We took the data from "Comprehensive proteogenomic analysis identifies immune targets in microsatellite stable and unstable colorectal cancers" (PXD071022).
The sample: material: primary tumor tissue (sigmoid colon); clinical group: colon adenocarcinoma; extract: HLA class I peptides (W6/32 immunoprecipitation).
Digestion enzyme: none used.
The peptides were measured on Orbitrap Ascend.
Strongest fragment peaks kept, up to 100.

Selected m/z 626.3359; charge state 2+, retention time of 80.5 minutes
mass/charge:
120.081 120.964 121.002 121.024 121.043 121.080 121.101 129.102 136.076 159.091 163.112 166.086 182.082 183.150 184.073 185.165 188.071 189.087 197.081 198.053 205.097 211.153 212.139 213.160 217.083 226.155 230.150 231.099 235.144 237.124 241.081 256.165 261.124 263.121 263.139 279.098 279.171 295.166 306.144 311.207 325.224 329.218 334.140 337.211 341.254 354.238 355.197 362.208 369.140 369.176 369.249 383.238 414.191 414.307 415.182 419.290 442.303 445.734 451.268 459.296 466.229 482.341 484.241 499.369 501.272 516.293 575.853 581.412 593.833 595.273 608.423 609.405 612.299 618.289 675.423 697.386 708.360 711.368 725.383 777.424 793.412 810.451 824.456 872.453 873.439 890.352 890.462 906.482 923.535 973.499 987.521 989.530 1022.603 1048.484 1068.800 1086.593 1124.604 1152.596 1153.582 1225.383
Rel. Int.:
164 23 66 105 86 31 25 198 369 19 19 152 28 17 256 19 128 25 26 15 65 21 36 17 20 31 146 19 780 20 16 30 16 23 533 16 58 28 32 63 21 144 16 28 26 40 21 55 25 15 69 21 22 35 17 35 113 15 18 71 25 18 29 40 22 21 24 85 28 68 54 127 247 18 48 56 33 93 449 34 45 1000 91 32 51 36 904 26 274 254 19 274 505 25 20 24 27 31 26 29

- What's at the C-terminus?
  F, that is, phenylalanine.

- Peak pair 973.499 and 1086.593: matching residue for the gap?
  Peak-to-peak difference 113.094; matches leucine or isoleucine (L/I), residue mass 113.084.

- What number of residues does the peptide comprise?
  It contains 10 residues.

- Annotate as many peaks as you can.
  y1	166.086
y2	279.171
y6	793.412
y7	890.462
y7++	445.734
y8	989.530
y9	1152.596
b2	263.139
b3	362.208
b8	973.499
b9	1086.593
y7-H2O	872.453
y7-NH3	873.439
a2	235.144
int VPK	325.224
int PKE	355.197
int PKEE	484.241
int PKEEQ	612.299
int PKEEQL	725.383
imm. F	120.081
imm. Y	136.076

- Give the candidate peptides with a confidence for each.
  VYVPKEEQLF, probability 99%

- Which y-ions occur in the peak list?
  y1, y2, y6, y7, y8 and y9.

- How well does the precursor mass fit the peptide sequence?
  A theoretical m/z of 626.3346 puts the error at +2.0 ppm.

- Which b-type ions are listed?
  b2, b3, b8 and b9.